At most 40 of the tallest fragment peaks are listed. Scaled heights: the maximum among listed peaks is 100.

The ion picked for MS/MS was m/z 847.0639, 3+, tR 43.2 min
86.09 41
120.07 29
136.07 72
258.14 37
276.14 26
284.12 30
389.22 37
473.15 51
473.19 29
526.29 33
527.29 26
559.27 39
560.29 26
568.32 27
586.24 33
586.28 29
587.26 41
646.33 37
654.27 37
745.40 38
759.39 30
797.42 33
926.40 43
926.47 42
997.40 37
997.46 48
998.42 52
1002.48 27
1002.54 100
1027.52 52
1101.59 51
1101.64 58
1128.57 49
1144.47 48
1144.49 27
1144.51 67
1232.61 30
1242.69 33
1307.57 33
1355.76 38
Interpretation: [Carbamidomethyl]-YDHIPENAFYMVGSIQEVLEK
Reliability: very low
Alternatives: YDH[Carbamidomethyl]IPENAFYMVGSIQEVLEK - very low
Annotated peaks (best match): y9 1002.54, b9 1144.51, y10 1101.64, b8 997.46, b7 926.40, y6 745.40, y2-H2O 258.14, b10 1307.57

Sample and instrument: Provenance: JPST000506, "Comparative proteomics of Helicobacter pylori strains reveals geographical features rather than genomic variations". Sample conditions: organism: Helicobacter pylori. The peptides result from digestion with trypsin.